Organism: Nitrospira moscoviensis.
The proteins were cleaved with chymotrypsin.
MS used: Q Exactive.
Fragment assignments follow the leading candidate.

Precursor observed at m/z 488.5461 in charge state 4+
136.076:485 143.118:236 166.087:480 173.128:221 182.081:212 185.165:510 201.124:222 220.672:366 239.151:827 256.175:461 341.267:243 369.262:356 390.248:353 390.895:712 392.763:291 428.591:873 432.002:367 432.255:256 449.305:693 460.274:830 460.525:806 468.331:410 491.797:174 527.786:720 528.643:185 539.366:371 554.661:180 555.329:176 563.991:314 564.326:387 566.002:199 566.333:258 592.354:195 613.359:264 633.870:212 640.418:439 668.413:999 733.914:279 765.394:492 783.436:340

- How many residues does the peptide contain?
  16 residues long.

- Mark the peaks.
  449.305 = y7^2+ | 390.248 = y9^3+ +RD | 428.591 = y10^3+ +D | 566.002 = y14^3+ | 256.175 = b2 +VR | 369.262 = b3 +I | 468.331 = b4 +V | 539.366 = b5 +A | 668.413 = b6 +E | 783.436 = b7 +D | 527.786 = b9^2+ +RD | 633.870 = b11^2+ +VI | 733.914 = y12-NH3^2+ | 239.151 = b2-NH3 | 341.267 = a3 | 640.418 = a6 | 566.333 = y14^3+ 13C

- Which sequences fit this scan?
  VRIVAEDRDVIRRQLL (0.99)

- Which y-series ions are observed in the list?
  y7, y9, y10 and y14.

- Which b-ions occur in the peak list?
  b2, b3, b4, b5, b6, b7, b9 and b11.